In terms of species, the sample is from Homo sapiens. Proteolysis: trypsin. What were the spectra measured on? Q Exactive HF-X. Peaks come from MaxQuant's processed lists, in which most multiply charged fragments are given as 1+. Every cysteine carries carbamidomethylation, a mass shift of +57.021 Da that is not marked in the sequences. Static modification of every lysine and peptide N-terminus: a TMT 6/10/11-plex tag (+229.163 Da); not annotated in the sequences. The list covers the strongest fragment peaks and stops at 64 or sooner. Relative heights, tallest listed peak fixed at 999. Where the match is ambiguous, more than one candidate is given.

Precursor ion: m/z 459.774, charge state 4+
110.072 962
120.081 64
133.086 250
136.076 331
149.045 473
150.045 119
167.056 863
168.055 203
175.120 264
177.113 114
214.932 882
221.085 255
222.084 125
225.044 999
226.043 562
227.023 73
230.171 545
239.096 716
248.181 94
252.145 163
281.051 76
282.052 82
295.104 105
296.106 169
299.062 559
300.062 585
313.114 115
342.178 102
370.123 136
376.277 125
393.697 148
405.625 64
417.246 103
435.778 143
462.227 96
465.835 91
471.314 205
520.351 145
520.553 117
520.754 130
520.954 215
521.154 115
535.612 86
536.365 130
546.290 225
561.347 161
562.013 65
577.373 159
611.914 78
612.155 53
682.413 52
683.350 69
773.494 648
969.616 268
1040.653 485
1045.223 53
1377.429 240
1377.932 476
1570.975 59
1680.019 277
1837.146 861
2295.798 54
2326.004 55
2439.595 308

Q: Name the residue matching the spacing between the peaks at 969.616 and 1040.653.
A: It works out to 71.037, which fits alanine (A) (residue mass 71.037).

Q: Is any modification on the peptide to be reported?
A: Modifications to report: none.

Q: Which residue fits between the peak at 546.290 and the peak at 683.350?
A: Gap of 137.060 observed, consistent with residue mass 137.059 for histidine (H).

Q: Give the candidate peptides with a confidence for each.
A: AKDPVALHELER
Certainty: almost certain
Close rivals: n/a

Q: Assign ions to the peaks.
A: immonium H at 110.072, b3 at 773.494, intact tag at 230.171, b6 at 1040.653, b5 at 969.616, y1 at 175.120, y4 at 546.290, b7++ at 577.373, b4++ at 435.778, y3 at 417.246, y5++ at 342.178, y5 at 683.350

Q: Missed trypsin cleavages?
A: The peptide has 1, after K2.

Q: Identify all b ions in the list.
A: b3, b4, b5, b6 and b7.

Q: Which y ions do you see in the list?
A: y1, y3, y4 and y5.

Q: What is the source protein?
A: Calmodulin-regulated spectrin-associated protein 1 (CAMSAP1, Q5T5Y3), residues 987 to 998.